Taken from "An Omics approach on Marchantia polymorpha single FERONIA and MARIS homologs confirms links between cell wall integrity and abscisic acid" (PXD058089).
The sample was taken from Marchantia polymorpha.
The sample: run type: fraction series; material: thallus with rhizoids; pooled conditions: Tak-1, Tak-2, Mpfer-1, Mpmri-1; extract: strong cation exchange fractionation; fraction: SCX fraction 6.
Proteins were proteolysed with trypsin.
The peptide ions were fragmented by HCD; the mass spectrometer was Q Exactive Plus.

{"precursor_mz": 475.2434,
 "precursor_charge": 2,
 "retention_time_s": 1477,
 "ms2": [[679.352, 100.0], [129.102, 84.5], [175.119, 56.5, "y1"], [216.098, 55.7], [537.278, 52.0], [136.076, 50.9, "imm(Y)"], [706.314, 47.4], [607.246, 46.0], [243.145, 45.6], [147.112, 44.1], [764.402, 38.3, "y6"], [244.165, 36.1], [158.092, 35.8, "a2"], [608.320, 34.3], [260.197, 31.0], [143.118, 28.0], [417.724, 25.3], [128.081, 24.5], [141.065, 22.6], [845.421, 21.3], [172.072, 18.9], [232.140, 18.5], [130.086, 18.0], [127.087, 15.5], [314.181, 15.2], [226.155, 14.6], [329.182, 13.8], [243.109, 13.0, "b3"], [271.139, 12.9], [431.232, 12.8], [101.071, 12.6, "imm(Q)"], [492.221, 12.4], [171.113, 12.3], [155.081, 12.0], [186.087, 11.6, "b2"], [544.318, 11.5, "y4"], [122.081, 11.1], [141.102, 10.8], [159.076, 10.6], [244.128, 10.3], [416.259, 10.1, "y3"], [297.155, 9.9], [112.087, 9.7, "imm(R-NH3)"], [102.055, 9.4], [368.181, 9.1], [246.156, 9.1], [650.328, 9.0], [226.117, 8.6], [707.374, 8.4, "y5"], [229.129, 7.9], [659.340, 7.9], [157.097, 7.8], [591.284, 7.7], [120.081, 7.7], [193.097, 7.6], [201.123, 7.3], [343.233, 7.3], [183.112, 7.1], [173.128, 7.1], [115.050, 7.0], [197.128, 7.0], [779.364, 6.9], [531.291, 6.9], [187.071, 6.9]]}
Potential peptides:
* NAGYQQLR (80%)
* DYRGDVPK (10%)
Observed mass: 948.472 Da